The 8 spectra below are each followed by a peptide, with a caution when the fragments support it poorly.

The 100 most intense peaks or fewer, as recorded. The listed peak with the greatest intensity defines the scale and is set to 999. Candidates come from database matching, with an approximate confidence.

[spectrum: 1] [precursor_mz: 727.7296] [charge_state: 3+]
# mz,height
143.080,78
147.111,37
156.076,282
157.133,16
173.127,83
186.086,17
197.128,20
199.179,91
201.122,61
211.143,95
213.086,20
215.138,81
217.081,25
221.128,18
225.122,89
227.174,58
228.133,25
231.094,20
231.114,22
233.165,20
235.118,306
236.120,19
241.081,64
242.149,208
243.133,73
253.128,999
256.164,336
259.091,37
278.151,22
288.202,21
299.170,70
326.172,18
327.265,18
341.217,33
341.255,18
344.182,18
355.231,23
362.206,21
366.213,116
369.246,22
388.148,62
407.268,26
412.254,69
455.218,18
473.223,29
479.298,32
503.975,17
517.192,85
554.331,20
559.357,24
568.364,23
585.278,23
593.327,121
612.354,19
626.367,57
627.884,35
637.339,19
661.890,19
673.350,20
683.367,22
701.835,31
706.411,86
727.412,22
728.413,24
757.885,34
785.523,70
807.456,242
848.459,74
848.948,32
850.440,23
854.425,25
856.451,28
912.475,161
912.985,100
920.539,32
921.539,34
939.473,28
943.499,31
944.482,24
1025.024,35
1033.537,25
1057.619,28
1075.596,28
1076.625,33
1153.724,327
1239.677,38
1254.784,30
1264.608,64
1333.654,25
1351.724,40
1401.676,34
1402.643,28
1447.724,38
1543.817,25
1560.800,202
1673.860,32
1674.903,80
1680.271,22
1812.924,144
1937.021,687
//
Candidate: AALLNAILHSAYSETFLLPH
Confidence in the match: 99%
Modifications: none; Observed mass: 2180.167 Da
Assigned peaks: 143.08 [b_2], 156.08 [y_1], 235.12 [y_2-H2O], 236.12 [y_2-H2O iso1], 253.13 [y_2], 256.16 [b_3], 299.17 [int LNA], 341.22 [int LLN], 341.26 [a_4], 362.21 [int TFL], 366.21 [y_3], 369.25 [b_4], 412.25 [int ALLN], 479.30 [y_4], 554.33 [b_6], 626.37 [y_5], 757.89 [y_13²⁺], 856.45 [y_7], 943.50 [y_8], 1057.62 [b_11-H2O], 1264.61 [y_11], 1401.68 [y_12], 1812.92 [y_16]

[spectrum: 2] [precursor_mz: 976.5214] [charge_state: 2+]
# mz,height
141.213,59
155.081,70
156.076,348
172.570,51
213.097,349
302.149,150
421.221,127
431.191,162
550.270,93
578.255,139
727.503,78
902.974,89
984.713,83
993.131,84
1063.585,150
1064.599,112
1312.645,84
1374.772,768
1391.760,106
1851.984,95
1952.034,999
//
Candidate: FPGFEPLTPWILDLLGH
Confidence in the match: 90%
Modifications: none; Observed mass: 1951.028 Da
Assigned peaks: 155.08 [int PG], 156.08 [y_1], 213.10 [y_2], 302.15 [b_3], 431.19 [int PGFE], 578.26 [b_5], 902.97 [y_16²⁺], 1063.59 [y_9], 1374.77 [y_12]

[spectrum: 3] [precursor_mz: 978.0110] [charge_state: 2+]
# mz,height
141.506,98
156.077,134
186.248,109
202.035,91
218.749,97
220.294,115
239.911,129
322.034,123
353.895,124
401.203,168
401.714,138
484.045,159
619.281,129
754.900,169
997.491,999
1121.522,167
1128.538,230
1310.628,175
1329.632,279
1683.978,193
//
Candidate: LATDLLSLMPSLTSGEVAH
Confidence in the match: 60%
Observed mass: 1954.007 Da
Assigned peaks: 156.08 [y_1], 401.20 [b_4], 997.49 [y_10], 1128.54 [y_11], 1310.63 [y_13-H2O]

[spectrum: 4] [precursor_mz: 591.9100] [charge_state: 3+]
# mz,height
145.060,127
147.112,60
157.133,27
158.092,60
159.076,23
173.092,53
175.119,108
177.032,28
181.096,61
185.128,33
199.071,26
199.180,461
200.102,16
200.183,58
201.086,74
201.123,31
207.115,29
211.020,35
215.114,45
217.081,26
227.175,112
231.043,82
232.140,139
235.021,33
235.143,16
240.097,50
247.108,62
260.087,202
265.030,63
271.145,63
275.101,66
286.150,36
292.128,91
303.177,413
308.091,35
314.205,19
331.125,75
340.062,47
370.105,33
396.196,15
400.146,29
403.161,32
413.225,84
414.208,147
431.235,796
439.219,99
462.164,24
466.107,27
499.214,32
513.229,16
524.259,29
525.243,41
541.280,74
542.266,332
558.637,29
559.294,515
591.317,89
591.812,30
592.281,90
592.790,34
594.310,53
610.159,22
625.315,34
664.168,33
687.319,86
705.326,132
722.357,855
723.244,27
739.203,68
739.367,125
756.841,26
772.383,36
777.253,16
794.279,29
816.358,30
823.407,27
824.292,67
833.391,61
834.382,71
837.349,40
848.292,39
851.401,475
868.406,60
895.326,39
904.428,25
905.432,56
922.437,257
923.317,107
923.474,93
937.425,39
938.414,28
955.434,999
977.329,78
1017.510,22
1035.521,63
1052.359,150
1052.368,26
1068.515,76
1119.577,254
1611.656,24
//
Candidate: SGDAC(gsh)IAEYQQAGR
Confidence in the match: 90%
Modifications: glutathionylation on C5; Observed mass: 1772.708 Da
Assigned peaks: 145.06 [b_2], 157.13 [int IA-CO], 158.09 [y_1-NH3], 173.09 [int AE-CO], 175.12 [y_1], 185.13 [int IA], 200.10 [int QA], 201.09 [int AE], 215.11 [y_2-NH3], 232.14 [y_2], 260.09 [b_3], 286.15 [y_3-NH3], 292.13 [int YQ], 303.18 [y_3], 331.13 [b_4], 413.23 [y_4-H2O], 414.21 [y_4-NH3], 431.24 [y_4], 542.27 [y_5-NH3], 559.29 [y_5], 705.33 [y_6-NH3], 722.36 [y_6], 739.20 [b_5], 833.39 [y_7-H2O], 851.40 [y_7], 895.33 [a_7], 904.43 [y_8-H2O], 922.44 [y_8], 923.32 [b_7], 1017.51 [y_9-H2O], 1035.52 [y_9], 1052.37 [b_8], 1611.66 [y_12-H2O]

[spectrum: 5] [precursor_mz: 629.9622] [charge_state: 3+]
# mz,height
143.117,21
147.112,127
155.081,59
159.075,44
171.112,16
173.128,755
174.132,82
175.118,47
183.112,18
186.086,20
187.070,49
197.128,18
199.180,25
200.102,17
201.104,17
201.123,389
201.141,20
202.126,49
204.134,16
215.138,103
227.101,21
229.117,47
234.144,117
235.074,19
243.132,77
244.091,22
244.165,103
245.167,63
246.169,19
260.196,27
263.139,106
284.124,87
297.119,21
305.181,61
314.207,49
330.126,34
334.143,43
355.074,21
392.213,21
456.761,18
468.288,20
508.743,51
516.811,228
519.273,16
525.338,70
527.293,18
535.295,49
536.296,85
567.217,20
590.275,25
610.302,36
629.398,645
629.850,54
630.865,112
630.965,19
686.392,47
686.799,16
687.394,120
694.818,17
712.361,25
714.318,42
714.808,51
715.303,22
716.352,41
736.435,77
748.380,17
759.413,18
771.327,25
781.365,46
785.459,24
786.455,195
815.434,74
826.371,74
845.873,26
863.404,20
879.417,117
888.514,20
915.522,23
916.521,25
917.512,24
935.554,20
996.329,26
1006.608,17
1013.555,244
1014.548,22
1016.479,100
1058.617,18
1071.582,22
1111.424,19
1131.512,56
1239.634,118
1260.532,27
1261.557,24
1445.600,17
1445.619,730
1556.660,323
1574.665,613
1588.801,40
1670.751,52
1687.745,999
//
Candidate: SLLEGQEDHYNN(-nh3)LSASK
Confidence in the match: 35%
Other candidates: SLLEGQEDHYN(-nh3)NLSASK [35%]
Too few site-determining ions to place the modification firmly.
Observed mass: 1886.865 Da
Assigned peaks for the first candidate: 147.11 [y_1], 159.08 [int SA], 173.13 [a_2], 174.13 [a_2 iso1], 183.11 [b_2-H2O], 186.09 [int GQ], 187.07 [int EG], 201.12 [b_2], 202.13 [b_2 iso1], 215.14 [int LE-CO], 234.14 [y_2], 243.13 [int LE], 305.18 [y_3], 314.21 [b_3], 392.21 [y_4], 508.74 [y_9²⁺], 694.82 [y_12²⁺], 714.32 [y_13-H2O²⁺], 714.81 [y_13-NH3²⁺], 715.30 [y_13-NH3²⁺ iso1], 716.35 [y_7], 879.42 [y_8], 1016.48 [y_9], 1131.51 [y_10], 1260.53 [y_11], 1445.62 [y_13], 1556.66 [y_14-H2O], 1574.67 [y_14], 1670.75 [y_15-NH3], 1687.75 [y_15]

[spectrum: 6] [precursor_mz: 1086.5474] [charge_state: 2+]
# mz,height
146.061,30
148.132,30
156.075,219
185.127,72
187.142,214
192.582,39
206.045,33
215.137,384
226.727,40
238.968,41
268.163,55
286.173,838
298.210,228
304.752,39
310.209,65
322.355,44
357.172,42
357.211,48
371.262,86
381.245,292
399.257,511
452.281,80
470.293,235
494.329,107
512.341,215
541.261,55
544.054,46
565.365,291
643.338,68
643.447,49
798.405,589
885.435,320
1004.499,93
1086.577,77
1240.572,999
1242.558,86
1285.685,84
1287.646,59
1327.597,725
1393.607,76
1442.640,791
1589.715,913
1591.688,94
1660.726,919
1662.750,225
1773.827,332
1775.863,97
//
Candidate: TLALLAFDSPEESPFGDLLH
Confidence in the match: 99%
Modifications: none; Observed mass: 2171.080 Da
Assigned peaks: 156.08 [y_1], 185.13 [int LA], 187.14 [a_2], 215.14 [b_2], 268.16 [b_3-H2O], 286.17 [b_3], 298.21 [int LAL], 371.26 [a_4], 381.25 [b_4-H2O], 399.26 [b_4], 494.33 [b_5-H2O], 512.34 [b_5], 565.37 [b_6-H2O], 643.34 [int PFGDLL], 798.41 [y_7], 885.44 [y_8], 1240.57 [y_11], 1287.65 [b_12], 1327.60 [y_12], 1442.64 [y_13], 1589.72 [y_14], 1660.73 [y_15], 1773.83 [y_16]

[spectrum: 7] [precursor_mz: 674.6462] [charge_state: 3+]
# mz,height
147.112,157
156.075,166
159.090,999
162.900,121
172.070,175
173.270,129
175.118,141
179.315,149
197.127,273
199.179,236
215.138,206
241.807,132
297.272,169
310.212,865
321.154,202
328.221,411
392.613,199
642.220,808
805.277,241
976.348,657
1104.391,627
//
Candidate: ITLIIGGSYGAGNYGMC(cys)GR
Confidence in the match: 35%
Observed mass: 2020.917 Da
Assigned peaks: 172.07 [int GN], 175.12 [y_1], 197.13 [b_2-H2O], 215.14 [b_2], 310.21 [b_3-H2O], 328.22 [b_3], 642.22 [y_5], 805.28 [y_6], 976.35 [y_8], 1104.39 [y_10]

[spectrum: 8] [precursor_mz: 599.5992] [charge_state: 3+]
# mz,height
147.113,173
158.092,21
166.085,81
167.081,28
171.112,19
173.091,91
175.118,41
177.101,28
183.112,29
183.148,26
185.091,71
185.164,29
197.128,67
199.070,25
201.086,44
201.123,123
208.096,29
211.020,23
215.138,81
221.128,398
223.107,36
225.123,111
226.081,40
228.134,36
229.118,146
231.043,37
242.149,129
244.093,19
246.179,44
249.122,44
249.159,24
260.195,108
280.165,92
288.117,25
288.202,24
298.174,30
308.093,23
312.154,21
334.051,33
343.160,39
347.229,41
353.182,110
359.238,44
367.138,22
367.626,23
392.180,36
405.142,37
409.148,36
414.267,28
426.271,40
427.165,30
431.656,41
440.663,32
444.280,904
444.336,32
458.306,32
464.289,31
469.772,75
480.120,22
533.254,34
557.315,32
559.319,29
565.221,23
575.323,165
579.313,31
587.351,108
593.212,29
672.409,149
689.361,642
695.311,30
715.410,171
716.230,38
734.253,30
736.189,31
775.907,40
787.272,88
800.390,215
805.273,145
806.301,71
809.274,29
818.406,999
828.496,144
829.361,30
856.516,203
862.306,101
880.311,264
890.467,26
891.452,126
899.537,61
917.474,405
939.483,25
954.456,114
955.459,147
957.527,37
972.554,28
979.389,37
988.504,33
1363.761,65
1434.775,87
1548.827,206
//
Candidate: AC(gsh)LDTAVENMPSLK
Confidence in the match: 90%
Modifications: glutathionylation on C2; Observed mass: 1795.776 Da
Assigned peaks: 147.11 [y_1], 167.08 [int PS-H2O], 171.11 [int AV], 173.09 [int TA], 183.11 [int SL-H2O], 185.09 [int PS], 201.12 [int SL], 226.08 [int EN-H2O], 229.12 [int LD], 244.09 [int EN], 260.20 [y_2], 280.17 [int PSL-H2O], 288.12 [int DTA], 298.17 [int PSL], 343.16 [int VEN], 347.23 [y_3], 426.27 [y_4-H2O], 444.28 [y_4], 480.12 [b_2], 557.32 [y_5-H2O], 565.22 [a_3], 575.32 [y_5], 593.21 [b_3], 689.36 [y_6], 800.39 [y_7-H2O], 809.27 [b_5], 818.41 [y_7], 862.31 [b_6-H2O], 880.31 [b_6], 917.47 [y_8], 979.39 [b_7], 988.50 [y_9]

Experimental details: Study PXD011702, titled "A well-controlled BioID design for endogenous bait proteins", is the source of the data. Origin (species): Homo sapiens. HCT116 cells, doxorubicin 1 µM and biotin 50 µM for 24 h, RIPA lysis, streptavidin bead enrichment of biotinylated proteins, on-bead trypsin digestion, label-free LC-MS/MS on Q Exactive (HCD). enzyme=trypsin. Instrument used: Q Exactive. Where isotope peaks gave a fragment's charge, it was converted to its singly charged m/z.